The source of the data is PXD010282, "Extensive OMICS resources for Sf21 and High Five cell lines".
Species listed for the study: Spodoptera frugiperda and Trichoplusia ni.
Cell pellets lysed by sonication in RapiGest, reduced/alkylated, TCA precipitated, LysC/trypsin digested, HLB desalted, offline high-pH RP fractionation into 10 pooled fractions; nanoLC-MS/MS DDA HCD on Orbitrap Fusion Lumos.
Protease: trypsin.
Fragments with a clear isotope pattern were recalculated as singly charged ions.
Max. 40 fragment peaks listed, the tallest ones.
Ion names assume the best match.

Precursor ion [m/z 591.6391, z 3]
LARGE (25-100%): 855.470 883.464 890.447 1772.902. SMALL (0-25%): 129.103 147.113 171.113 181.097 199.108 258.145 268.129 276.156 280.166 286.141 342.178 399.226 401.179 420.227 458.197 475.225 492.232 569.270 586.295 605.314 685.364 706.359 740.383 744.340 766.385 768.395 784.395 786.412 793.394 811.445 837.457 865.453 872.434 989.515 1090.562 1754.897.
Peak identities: y1 147.11; y2 276.16; y4 492.23; y5 605.31; y6 706.36; y7 793.39; y8 890.45; y9 989.52; y10 1090.56; b3 401.18; b4 458.20; b5 586.30; b6 2+ 342.18; b7 784.40; b8 883.46; y1-H2O 129.10; y2-H2O 258.15; y8-H2O 872.43; b5-NH3 569.27; b7-H2O 766.39; b8-H2O 865.45; b14-H2O 2+ 740.38; a8 855.47; p 1772.90; int(PT-CO) 171.11; int(PT-H2O) 181.10; int(PT) 199.11; int(PST-H2O) 268.13; int(PST) 286.14; int(PSTI) 399.23
Rank 1: REDGKPTVPSTISEEK
Estimated confidence: firm, 99%
Calculated mass: 1771.8952 Da
From protein: hydroxyacylglutathione hydrolase (LOC113494704, A0A7E5VKU9)
Position in protein: 275-290
Taxon: Trichoplusia ni
Stretches of unproven order: R1-D3, S13-E14